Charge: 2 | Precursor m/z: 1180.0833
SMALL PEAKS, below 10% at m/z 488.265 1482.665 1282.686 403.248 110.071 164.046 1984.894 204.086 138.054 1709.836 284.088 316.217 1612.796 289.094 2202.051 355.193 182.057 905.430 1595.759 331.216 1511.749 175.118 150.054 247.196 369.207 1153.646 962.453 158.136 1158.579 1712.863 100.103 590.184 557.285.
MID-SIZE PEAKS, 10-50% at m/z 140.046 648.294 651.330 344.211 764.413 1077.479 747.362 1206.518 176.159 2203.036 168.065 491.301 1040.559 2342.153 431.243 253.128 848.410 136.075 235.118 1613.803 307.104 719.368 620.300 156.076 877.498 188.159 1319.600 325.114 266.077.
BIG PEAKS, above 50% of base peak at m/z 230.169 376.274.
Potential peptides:
1) [+229.1629]-NSGC[+57.0215]VTGGDEIYLLC[+57.0215]DK[+229.1629], very high, 99%
Elemental formula: C94[13C]8H165N23[15N]2O34S2; Explained intensity: 62%; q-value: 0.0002; Measured neutral mass: 2358.152 Da; Residues the ladder does not order: none
Peak assignments: 376.274 y1, 491.301 y2, 651.330 y3, 764.413 y4, 877.498 y5, 1040.559 y6, 1153.646 y7, 1282.686 y8, 1511.749 y11, 1612.796 y12, 344.211 b1, 431.243 b2, 488.265 b3, 648.294 b4, 747.362 b5, 848.410 b6, 905.430 b7, 962.453 b8, 1077.479 b9, 1206.518 b10, 1319.600 b11, 1482.665 b12, 1595.759 b13, 316.217 a1, 403.248 a2, 620.300 a4, 719.368 a5, 136.075 imm Y, 230.169 cleaved tag

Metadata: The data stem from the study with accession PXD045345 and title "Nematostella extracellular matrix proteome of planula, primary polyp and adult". Source species: Nematostella vectensis. Sample conditions: material: decellularized mesoglea (extracellular matrix). Digestion enzyme: trypsin. Run on Q Exactive.